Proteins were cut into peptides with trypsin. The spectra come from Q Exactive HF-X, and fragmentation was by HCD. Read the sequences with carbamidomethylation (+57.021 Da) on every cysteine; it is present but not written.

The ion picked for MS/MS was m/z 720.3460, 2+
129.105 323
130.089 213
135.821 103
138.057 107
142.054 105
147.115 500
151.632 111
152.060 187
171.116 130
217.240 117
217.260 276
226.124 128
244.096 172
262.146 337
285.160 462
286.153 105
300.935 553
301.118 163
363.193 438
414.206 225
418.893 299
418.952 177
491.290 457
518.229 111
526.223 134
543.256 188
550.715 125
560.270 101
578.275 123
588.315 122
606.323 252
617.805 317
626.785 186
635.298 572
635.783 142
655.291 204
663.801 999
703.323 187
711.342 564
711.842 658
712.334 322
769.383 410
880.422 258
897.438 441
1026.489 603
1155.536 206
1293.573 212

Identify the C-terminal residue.
Lysine, symbol K.

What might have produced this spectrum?
1. LGNEEQYDKTDK | 99%

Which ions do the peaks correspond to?
mz,ion
129.105,y1-H2O
130.089,y1-NH3
147.115,y1
171.116,b2
244.096,internal NE
262.146,y2
285.160,b3
301.118,internal GNE
363.193,y3
414.206,b4
491.290,y4
526.223,b5-NH3
543.256,b5
578.275,y9²⁺
588.315,y5-H2O
606.323,y5
626.785,y10-NH3²⁺
635.298,y10²⁺
655.291,y11-NH3²⁺
663.801,y11²⁺
711.342,precursor-H2O²⁺
711.842,precursor-NH3²⁺
769.383,y6
880.422,y7-NH3
897.438,y7
1026.489,y8
1155.536,y9
1293.573,b11